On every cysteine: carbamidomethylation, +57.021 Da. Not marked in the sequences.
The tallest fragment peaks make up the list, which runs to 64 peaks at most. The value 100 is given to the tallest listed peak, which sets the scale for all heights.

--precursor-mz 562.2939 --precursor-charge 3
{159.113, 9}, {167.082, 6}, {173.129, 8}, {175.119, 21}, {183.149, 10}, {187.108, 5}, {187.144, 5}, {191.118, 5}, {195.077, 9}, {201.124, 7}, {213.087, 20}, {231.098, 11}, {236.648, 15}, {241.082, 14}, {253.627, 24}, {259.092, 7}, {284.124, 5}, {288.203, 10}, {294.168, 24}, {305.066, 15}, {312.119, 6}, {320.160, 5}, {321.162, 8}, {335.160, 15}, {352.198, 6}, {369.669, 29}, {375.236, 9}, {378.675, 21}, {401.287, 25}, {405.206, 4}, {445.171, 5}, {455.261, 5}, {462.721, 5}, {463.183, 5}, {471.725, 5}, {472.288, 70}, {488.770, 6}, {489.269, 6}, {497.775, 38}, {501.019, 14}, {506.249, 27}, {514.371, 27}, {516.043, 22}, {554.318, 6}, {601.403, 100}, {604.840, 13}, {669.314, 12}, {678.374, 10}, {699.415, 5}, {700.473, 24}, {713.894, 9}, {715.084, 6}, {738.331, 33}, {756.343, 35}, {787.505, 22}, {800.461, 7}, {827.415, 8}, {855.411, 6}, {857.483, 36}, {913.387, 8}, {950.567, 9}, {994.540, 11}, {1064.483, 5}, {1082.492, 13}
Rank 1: EEAFTIHGTNLPVTR
ID confidence: 99%
Modified residues: none
Calculated mass: 1683.8580 Da
Mass error: +1.1 ppm
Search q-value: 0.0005
Protein: Laminin subunit alpha-2 (Lama2, Q60675)
Peak identities: y1 +R = 175.119 | y3 +VT = 375.236 | y4 +P = 472.288 | y4(2+) = 236.648 | y6 +NL = 699.415 | y7 +T = 800.461 | y8 +G = 857.483 | y9 +H = 994.540 | y9(2+) = 497.775 | y10(2+) +I = 554.318 | y11(2+) +T = 604.840 | y12(2+) +F = 678.374 | y13(2+) +A = 713.894 | b2 +EE = 259.092 | y4-17 = 455.261 | y9-18(2+) = 488.770 | b2-18 = 241.082 | b3-18 = 312.119 | b10-18 = 1082.492 | a2 = 231.098 | AFT internal = 320.160 | TIH internal = 352.198 | y9-18(2+) M+1 = 489.269

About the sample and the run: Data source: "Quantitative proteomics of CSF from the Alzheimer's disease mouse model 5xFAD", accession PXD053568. Species: Mus musculus. Recorded for this sample: material: cerebrospinal fluid. Proteolytic enzyme: trypsin. These are HCD spectra acquired on Q Exactive HF.